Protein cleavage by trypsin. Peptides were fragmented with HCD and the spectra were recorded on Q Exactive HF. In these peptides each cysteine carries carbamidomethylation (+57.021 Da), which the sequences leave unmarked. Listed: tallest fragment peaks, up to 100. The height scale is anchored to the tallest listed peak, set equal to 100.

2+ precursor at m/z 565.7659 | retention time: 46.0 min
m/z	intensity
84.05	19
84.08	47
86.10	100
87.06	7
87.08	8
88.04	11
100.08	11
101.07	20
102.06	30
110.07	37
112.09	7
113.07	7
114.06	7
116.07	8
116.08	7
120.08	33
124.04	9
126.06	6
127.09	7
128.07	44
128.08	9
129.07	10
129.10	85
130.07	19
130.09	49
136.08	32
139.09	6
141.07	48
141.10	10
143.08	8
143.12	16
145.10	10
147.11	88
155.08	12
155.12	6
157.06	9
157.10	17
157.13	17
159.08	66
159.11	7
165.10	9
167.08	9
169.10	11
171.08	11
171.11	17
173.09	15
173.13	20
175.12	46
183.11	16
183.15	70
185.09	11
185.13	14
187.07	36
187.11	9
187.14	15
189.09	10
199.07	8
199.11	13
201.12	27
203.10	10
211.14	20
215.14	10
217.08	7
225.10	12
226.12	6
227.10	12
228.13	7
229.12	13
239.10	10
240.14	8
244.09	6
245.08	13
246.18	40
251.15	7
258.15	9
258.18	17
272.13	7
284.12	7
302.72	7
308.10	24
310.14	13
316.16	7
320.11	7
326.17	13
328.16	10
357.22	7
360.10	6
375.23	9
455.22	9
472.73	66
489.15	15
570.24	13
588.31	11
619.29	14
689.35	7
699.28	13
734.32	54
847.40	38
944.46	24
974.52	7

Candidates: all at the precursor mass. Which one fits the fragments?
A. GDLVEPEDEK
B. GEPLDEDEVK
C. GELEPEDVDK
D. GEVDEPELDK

Choice B, GEPLDEDEVK.

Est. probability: 99%
Fragment assignments:
- Imm-L/I, 86.10
- y1, 147.11
- y1-H2O, 129.10
- a2, 159.08
- y8^2+, 472.73
- y6, 734.32
- y1-NH3, 130.09
- Imm-K-NH3, 84.08
- y2, 246.18
- y7, 847.40
- b2, 187.07
- Imm-E, 102.06
- y8, 944.46
- Imm-E-H2O, 84.05
- int(DEDE), 489.15
- y5, 619.29
- int(PLD), 326.17
- int(PLDED), 570.24
- int(PLDEDE), 699.28
- Imm-D, 88.04
- int(EPLD), 455.22
- y3, 375.23
- b3, 284.12
- y3-H2O, 357.22
- int(DED), 360.10